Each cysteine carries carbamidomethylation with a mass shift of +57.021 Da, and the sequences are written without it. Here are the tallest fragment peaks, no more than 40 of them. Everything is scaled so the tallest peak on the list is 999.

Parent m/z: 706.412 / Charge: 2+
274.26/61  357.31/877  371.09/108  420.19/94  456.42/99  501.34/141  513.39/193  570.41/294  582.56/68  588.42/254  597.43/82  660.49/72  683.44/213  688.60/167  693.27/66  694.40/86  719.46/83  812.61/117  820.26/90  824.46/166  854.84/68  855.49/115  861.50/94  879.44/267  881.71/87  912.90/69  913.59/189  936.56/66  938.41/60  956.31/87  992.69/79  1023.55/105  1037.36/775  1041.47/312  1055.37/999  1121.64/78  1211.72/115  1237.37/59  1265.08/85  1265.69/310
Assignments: 357.31 [y_3] | 456.42 [y_4] | 513.39 [y_5] | 570.41 [y_6] | 683.44 [y_7] | 812.61 [y_8] | 913.59 [y_9] | 1041.47 [y_10] | 1211.72 [y_12] | 1265.69 [b_13] | 1023.55 [y_10-H2O] | 597.43 [y_12-H2O^2+] | 824.46 [b_8-H2O] | 938.41 [b_10-H2O]
Candidate: SIAVQTEIGGVPIK
Estimated confidence: high
Modified residues: none
Residues whose order the peaks leave open: S1-I2, A3-V4, P12-I13

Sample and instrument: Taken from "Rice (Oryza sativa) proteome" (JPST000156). The sample under study is from Oryza sativa. Tryptic digests of cultured rice cell proteins, optionally fractionated by SCX or IEF; nanoLC-MS/MS on an LTQ Orbitrap hybrid ion trap-orbitrap. Experimental condition: material: undifferentiated cultured cells; extract: tryptic digest. Protein digestion was performed with trypsin. Mass spectrometer used: LTQ Orbitrap. The fragment scans are low resolution (about ±0.5 m/z).